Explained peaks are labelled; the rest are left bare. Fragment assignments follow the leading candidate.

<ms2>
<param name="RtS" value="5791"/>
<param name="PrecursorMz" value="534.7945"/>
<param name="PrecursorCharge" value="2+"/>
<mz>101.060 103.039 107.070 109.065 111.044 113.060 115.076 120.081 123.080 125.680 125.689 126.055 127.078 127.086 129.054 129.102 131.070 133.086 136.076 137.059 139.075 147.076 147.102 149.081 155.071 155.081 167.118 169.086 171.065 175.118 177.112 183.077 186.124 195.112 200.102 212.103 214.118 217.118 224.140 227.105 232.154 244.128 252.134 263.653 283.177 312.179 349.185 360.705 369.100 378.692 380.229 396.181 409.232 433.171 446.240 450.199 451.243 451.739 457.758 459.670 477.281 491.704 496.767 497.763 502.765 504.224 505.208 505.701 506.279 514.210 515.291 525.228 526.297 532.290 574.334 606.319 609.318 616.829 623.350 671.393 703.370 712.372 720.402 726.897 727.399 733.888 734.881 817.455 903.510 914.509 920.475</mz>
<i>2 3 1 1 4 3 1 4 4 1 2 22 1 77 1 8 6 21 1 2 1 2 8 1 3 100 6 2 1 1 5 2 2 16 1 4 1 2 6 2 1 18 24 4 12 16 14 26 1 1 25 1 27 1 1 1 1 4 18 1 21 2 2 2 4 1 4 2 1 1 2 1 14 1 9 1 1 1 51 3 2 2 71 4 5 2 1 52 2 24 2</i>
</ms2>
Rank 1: no reliable match
Neutral mass: 1067.574 Da

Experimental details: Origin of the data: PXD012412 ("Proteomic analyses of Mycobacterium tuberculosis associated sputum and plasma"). Species listed for the study: Mycobacterium tuberculosis and Homo sapiens. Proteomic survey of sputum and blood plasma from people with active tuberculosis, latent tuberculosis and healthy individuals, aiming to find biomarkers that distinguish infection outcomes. Recorded for this sample: material: blood plasma; extract: FASP tryptic digest. Peptides were produced with trypsin as the protease. The instrument in this experiment was Q Exactive; ions were fragmented by HCD.